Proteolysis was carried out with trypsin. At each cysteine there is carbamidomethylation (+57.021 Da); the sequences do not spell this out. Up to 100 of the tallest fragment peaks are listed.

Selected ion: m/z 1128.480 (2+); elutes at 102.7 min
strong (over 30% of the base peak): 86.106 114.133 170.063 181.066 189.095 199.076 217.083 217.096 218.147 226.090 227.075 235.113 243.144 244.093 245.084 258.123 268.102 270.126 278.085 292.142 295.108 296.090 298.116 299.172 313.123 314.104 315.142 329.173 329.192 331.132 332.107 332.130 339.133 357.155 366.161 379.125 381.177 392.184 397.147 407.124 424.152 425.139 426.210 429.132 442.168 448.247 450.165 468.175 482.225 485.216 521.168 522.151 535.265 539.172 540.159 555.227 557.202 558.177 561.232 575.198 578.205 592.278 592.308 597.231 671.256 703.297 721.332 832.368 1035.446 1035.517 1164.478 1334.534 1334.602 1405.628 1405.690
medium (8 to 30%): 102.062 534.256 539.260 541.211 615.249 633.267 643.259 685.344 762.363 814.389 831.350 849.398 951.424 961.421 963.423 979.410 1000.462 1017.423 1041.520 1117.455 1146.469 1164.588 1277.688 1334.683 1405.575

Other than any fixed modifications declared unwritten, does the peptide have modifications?
None.

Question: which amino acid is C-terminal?
It is lysine (K).

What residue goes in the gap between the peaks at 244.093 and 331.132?
Difference 87.039, in line with serine (S) (residue mass 87.032).

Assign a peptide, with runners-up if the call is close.
1) ENSEDIYAGIEWQEGSTEAK (near certain)

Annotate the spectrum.
218.15 is y2, 226.09 is b2-H2O, 227.08 is b2-NH3, 244.09 is b2, 313.12 is b3-H2O, 314.10 is b3-NH3, 329.17 is y3-H2O, 331.13 is b3, 332.11 is internal-SED, 392.18 is internal-DIY, 442.17 is b4-H2O, 448.25 is y4, 535.27 is y5, 557.20 is b5-H2O, 558.18 is b5-NH3, 575.20 is b5, 592.31 is y6, 671.26 is b6-NH3, 721.33 is y7, 832.37 is y8-NH3, 849.40 is y8, 961.42 is b9-H2O, 963.42 is y17(2+), 979.41 is b9, 1017.42 is y9-H2O, 1035.45 is y9, 1146.47 is y10-H2O, 1164.48 is y10, 1334.60 is y12, 1405.69 is y13

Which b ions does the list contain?
b2, b3, b5 and b9.

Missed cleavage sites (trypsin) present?
None.